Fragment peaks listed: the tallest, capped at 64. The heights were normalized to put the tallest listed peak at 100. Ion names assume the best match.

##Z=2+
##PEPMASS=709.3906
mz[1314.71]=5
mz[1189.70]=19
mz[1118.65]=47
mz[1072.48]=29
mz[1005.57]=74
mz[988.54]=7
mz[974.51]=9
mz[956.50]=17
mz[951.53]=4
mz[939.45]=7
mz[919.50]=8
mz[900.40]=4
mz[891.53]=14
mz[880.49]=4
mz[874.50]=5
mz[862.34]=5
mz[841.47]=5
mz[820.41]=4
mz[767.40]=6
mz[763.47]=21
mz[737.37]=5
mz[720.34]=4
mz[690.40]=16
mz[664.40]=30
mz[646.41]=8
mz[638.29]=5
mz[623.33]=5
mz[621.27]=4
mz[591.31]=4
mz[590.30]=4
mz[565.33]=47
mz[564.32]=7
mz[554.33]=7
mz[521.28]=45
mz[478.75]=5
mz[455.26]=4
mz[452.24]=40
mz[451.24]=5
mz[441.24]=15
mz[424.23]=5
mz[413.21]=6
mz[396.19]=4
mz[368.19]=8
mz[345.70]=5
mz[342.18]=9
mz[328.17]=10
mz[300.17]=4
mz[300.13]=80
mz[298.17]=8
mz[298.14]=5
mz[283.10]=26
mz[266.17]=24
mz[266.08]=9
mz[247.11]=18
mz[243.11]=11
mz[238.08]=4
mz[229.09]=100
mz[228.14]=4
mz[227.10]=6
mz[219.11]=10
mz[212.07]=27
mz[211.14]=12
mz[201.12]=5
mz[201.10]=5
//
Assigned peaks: y2 +DK(+4.03) 266.17, y3 +W 452.24, y4 +L 565.33, y5 +V 664.40, y6 +V 763.47, y7 +Q 891.53, y8 +N 1005.57, y9 +L 1118.65, y10 +A 1189.70, b2 +NN 229.09, b3 +A 300.13, b4 +L 413.21, y7-17 874.50, y8-17 988.54, b2-17 212.07, b3-17 283.10, b4-17 396.19, b6-17 638.29, a2 201.10, int. LN 228.14, int. NQ 243.11, int. LW 300.17, int. NQV 342.18, int. NQVV 441.24, int. LNQV 455.26
Match: NNALNQVVLWDK(+4.03)
Probability correct: 0.99
Mods: a SILAC label on K12; Theoretical neutral mass: 1416.7663 Da; Matched intensity: 66%; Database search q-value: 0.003; Protein match: Signal peptidase complex subunit 3 (SPCS3, P61009); Residues: 97-108

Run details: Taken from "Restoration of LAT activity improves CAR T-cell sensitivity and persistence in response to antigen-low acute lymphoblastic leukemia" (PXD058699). The sample comes from Homo sapiens. The digestion used trypsin. Instrument for these spectra: Q Exactive HF-X. Fragment peaks have been charge-reduced to 1+ wherever their charge could be determined.